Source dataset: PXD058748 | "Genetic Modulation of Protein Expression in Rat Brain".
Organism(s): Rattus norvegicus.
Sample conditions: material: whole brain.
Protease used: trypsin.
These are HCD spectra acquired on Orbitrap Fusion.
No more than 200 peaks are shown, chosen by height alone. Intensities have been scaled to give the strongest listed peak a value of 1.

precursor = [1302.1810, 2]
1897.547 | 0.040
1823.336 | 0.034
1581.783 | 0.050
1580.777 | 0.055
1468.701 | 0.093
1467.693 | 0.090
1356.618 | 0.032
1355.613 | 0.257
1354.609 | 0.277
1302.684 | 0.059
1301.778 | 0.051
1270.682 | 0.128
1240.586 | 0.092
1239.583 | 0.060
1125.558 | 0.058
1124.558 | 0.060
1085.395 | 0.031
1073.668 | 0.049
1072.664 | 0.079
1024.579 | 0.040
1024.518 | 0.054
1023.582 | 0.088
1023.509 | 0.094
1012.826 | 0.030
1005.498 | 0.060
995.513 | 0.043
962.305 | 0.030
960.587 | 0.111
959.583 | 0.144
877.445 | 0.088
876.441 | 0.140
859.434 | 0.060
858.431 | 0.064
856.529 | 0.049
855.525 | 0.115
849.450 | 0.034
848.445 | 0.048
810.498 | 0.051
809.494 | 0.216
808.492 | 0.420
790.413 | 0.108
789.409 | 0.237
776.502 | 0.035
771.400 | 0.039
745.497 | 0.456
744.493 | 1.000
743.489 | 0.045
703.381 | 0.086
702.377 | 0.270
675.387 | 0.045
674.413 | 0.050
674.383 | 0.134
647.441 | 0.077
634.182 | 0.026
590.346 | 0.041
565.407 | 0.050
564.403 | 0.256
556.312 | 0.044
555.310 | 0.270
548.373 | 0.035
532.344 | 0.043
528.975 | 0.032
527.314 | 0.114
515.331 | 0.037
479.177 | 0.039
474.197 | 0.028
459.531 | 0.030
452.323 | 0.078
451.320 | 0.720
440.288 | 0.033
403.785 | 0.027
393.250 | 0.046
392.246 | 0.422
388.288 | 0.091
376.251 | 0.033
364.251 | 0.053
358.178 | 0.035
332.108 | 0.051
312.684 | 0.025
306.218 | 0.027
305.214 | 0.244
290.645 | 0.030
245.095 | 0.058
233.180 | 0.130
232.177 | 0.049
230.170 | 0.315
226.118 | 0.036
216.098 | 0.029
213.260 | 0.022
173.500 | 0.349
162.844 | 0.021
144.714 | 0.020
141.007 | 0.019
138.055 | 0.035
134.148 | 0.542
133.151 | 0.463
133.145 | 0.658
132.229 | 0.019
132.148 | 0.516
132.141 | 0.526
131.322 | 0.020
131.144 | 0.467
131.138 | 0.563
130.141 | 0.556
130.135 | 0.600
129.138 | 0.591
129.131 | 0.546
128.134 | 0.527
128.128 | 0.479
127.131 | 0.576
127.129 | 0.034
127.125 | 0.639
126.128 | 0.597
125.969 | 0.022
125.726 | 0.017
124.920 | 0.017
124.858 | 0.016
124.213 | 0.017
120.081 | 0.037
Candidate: [TMTpro]-SYFSSFTDDIISQPM[Oxidation]LK[TMTpro] (secure, 99%)
Modifications: a TMTpro tag on the N-terminus, oxidation on M15 and a TMTpro tag on K17; Calculated mass: 2602.3486 Da; Mass error: -0.4 ppm; Explained intensity: 88%; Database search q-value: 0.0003
Annotated peaks: 451.320 y1, 564.403 y2, 808.492 y4, 1023.582 y6, 392.246 b1, 555.310 b2, 702.377 b3, 789.409 b4, 876.441 b5, 1023.509 b6, 1124.558 b7, 1239.583 b8, 1354.609 b9, 1467.693 b10, 1580.777 b11, 647.441 y3-CH4SO, 744.493 y4-CH4SO, 959.583 y6-CH4SO, 1072.664 y7-CH4SO, 771.400 b4-H2O, 858.431 b5-H2O, 1005.498 b6-H2O, 364.251 a1, 527.314 a2, 674.383 a3, 848.445 a5, 995.513 a6, 216.098 int. SQ, 226.118 int. QP, 245.095 int. PM[Oxidation], 332.108 int. TDD, 358.178 int. PM[Oxidation]L, 479.177 int. FTDD, 120.081 immonium F, 305.214 whole tag, 126.128 reporter, 127.125 reporter, 127.129 reporter, 127.131 reporter, 128.128 reporter, 128.134 reporter, 129.131 reporter, 129.138 reporter, 130.135 reporter, 130.141 reporter, 131.138 reporter, 131.144 reporter, 132.141 reporter, 132.148 reporter, 133.145 reporter, 133.151 reporter, 134.148 reporter, 306.218 whole tag isotope, 393.250 b1 isotope, 452.323 y1 isotope, 556.312 b2 isotope, 565.407 y2 isotope, 675.387 a3 isotope, 703.381 b3 isotope, 745.497 y4-CH4SO isotope, 790.413 b4 isotope, 809.494 y4 isotope, 810.498 y4 2nd isotope, 849.450 a5 isotope, 859.434 b5-H2O isotope, 877.445 b5 isotope, 960.587 y6-CH4SO isotope, 1024.518 b6 isotope, 1024.579 y6 isotope, 1073.668 y7-CH4SO isotope, 1125.558 b7 isotope, 1240.586 b8 isotope, 1355.613 b9 isotope, 1356.618 b9 2nd isotope, 1468.701 b10 isotope, 1581.783 b11 isotope